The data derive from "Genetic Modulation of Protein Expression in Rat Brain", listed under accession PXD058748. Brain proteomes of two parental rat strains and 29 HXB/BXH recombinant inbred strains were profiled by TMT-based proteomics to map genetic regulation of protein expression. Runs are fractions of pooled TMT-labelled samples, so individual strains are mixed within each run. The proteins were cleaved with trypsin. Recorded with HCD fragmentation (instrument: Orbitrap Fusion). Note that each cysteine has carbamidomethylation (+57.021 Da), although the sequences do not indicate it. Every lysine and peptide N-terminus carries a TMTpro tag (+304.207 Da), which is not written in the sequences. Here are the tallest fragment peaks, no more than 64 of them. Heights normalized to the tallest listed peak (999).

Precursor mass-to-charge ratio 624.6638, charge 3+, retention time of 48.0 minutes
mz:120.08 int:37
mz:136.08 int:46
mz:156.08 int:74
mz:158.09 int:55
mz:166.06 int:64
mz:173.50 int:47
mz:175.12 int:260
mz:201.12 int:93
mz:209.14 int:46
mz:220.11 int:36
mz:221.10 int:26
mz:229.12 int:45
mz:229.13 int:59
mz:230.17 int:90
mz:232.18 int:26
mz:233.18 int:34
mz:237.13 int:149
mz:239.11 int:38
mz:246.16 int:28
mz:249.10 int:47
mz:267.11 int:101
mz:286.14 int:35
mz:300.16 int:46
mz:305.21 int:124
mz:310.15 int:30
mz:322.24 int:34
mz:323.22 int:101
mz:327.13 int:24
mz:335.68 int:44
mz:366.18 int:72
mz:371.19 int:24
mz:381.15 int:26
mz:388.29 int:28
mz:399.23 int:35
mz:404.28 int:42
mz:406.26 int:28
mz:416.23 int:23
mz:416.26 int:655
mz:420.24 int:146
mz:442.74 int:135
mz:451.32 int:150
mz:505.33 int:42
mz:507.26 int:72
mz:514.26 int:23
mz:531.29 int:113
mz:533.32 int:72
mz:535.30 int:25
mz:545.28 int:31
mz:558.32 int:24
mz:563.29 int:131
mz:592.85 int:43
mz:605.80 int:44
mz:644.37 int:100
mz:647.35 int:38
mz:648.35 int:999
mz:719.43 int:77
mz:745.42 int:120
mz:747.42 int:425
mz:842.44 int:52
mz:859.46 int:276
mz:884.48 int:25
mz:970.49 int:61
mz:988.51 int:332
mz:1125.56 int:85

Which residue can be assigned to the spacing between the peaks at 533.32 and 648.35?
With a residue mass of 115.03, aspartate (D) matches the gap of 115.03.

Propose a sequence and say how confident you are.
DLDVHENTIDGLAR (very strong, 99%)

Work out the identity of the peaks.
y1 = 175.12; y2 = 246.16; y4 = 416.26; y5 = 531.29; y6 = 644.37; y7 = 745.42; y8 = 859.46; y9 = 988.51; y10 = 1125.56; y10 2+ = 563.29; b1 = 420.24; b2 = 533.32; b3 = 648.35; b4 = 747.42; b5 = 884.48; b5 2+ = 442.74; b6 2+ = 507.26; y1-NH3 = 158.09; y2-NH3 = 229.13; y4-NH3 = 399.23; y5-NH3 = 514.26; y8-NH3 = 842.44; y9-H2O = 970.49; b8-H2O 2+ = 605.80; a2 = 505.33; a4 = 719.43; int(LD-CO) = 201.12; int(VH-CO) = 209.14; int(LD) = 229.12; int(VH) = 237.13; int(HE-CO) = 239.11; int(HE-H2O) = 249.10; int(HE) = 267.11; int(IDG) = 286.14; int(VHE) = 366.18; int(HEN) = 381.15; cleaved tag = 305.21

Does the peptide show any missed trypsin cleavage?
It has none.